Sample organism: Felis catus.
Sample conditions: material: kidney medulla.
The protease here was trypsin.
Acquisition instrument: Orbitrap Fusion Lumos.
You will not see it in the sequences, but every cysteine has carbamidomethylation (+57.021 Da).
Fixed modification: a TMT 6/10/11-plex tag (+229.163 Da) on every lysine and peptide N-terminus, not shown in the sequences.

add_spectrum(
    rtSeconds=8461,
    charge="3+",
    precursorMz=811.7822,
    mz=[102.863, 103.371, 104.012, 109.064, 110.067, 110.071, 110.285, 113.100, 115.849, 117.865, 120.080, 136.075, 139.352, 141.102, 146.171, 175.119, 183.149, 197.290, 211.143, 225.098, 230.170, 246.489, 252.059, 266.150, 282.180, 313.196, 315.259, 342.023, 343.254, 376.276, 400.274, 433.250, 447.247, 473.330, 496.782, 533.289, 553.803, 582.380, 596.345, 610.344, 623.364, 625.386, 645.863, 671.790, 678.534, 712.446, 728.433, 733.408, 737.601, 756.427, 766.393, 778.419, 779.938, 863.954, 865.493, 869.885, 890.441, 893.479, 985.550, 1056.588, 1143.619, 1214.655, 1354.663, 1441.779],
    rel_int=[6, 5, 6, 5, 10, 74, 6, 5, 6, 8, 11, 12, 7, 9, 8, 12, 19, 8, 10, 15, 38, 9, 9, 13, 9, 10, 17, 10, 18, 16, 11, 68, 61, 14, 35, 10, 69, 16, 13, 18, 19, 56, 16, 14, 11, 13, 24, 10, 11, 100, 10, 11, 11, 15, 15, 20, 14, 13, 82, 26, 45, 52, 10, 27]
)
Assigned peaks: {"y1": 175.119, "y4": 533.289, "y8": 985.550, "y9": 1056.588, "y10": 1143.619, "y11": 1214.655, "y13": 1441.779, "b1": 343.254, "b2": 400.274, "b4": 625.386, "b5": 756.427, "b6": 893.479, "b6^2": 447.247, "b7^2": 496.782, "b8^2": 553.803, "b9^2": 610.344, "b10^2": 645.863, "a1": 315.259, "a5": 728.433, "a6": 865.493, "int PL-CO": 183.149, "int PL": 211.143, "int APL": 282.180, "imm. H": 110.071, "tag ion": 230.170}
Best candidate: LGPQMHVNLASAPLLEQVMR 0.99
Modifications: only the fixed ones
Calculated monoisotopic mass: 2432.3235 Da
Error: +0.5 ppm
Intensity explained: 64%
Cleavages seen: 13 of 19
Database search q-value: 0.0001
Species: Felis catus
Observed mass: 2432.325 Da
Order not fixed by the main ion series: P3-Q4, P13-E16, Q17-M19